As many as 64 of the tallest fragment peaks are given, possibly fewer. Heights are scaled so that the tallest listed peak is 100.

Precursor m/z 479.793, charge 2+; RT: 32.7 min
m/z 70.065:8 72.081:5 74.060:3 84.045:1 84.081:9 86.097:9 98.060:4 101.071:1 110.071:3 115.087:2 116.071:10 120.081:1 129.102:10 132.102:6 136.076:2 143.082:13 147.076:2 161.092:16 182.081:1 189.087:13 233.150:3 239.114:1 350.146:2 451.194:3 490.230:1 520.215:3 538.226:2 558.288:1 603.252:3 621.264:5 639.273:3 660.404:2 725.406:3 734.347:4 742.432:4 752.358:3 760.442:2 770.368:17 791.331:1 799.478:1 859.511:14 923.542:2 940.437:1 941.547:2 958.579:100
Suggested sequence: AARSSIRVV
Confidence in the match: fairly confident
Modifications: none
Elemental formula: C40H75N15O12
Calculated monoisotopic mass: 957.5720 Da
Cleavages seen: 3 of 8
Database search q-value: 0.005
Species: Homo sapiens
Neutral mass: 957.571 Da
Residues the ladder does not order: S4-R7
Ion assignments: Imm-V 72.081, Imm-L/I 86.097, a2 115.087, b2 143.082, y6 660.404, b7-NH3 725.406, b7 742.432, y7-NH3 799.478, parent 958.579
Likely co-fragmented peptide: STPDHTSTL/2 at m/z 479.73, with y1 132.102, b2 189.087, y2 233.150, b5 538.226, y5 558.288, b6 639.273, y7 770.368

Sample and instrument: Species listed for the study: Homo sapiens and Human immunodeficiency virus 1. HLA class I-peptide complexes immunoprecipitated with W6/32 from infected cells, acid-eluted, RP-HPLC pre-fractionated into odd/even pools; nanoLC C18 60 min gradient, Q Exactive HF-X DDA, HCD. Recorded for this sample: strain: CD4.221-C*12:02; material: B lymphoblastoid cells; treatment: HIV-1 NL4-3 PolV472A infection; genotype: virus Pol V472A mutant; time: 3 days post infection; extract: HLA class I peptides (W6/32 immunoprecipitation); fraction: even fraction pool. The experiment did not involve protease digestion of the sample.